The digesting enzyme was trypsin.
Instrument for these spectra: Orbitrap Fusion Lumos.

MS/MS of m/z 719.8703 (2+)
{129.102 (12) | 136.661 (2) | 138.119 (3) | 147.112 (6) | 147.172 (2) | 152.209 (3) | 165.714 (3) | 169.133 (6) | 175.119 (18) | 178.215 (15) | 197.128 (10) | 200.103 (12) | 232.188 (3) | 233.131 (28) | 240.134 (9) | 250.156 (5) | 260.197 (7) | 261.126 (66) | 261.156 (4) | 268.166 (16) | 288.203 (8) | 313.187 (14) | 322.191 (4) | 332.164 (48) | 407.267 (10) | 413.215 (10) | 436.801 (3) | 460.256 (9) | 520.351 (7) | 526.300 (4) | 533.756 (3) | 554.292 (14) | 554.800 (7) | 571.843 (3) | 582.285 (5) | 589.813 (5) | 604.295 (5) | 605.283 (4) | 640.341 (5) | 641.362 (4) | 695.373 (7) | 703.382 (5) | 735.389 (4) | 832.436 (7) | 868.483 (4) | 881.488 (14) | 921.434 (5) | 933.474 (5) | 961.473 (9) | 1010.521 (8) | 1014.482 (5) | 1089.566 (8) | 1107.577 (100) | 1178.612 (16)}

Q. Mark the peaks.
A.
y1 +K 147.11
y3 +HE 413.22
y4 +I 526.30
y5 +N 640.34
y8 +GAL 881.49
y9 +E 1010.52
y10 +P 1107.58
y10^2 554.29
y11 +A 1178.61
y11^2 589.81
b2 +M[Oxidation]L 261.13
b3 +A 332.16
y1-H2O 129.10
y10-H2O 1089.57
b2-CH4SO 197.13
b3-CH4SO 268.17
a2 233.13
int PEGALN 582.29

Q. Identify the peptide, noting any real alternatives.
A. M[Oxidation]LAPEGALNIHEK, probability 99%

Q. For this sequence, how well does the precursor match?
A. That is an error of -1.8 ppm, since the calculated m/z is 719.8716.

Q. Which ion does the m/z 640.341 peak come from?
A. Peak at m/z 640.341, assigned y5: the last 5 residues (NIHEK), charge 1+.

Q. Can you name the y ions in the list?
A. y1, y3, y4, y5, y8, y9, y10 and y11.

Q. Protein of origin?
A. Phosphatidylinositol transfer protein alpha isoform (PITPNA, Q00169), residues 74 to 86.